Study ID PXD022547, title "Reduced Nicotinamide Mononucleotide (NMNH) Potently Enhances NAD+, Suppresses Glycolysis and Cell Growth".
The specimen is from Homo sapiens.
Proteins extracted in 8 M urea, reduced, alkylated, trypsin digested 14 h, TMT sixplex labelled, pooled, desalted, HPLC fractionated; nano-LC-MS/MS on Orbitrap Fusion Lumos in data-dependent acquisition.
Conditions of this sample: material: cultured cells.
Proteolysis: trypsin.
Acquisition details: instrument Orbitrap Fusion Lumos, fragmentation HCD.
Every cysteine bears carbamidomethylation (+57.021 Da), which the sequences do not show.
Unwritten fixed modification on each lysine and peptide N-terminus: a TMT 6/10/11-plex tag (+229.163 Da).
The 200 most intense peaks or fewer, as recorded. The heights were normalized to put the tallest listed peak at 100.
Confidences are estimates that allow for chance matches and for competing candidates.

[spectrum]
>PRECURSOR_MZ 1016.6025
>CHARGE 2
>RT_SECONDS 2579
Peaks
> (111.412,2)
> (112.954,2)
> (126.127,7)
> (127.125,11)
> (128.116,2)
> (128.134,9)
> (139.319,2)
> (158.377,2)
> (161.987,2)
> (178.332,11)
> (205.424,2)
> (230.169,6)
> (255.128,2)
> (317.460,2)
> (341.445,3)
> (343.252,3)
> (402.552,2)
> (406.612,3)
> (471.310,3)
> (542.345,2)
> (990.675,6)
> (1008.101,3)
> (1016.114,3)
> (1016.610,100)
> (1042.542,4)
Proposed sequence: LQAANAEDIKSGK (confidence 90%)
Mods: only the fixed ones | Theoretical neutral mass: 2031.1933 Da | Precursor error: -1.4 ppm | Explained intensity: 28% | Bond coverage: 4 of 12 | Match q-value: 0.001 | Source protein: Nucleobindin-1 (NUCB1, Q02818) | Residues: 72-84 | Neutral mass: 2031.190 Da
Annotation: 127.125 (reporter), 128.134 (reporter), 126.127 (reporter), 230.169 (tag ion), 990.675 (y5), 1042.542 (b8), 471.310 (b2), 343.252 (b1), 1008.101 (prec-NH3++), 542.345 (b3)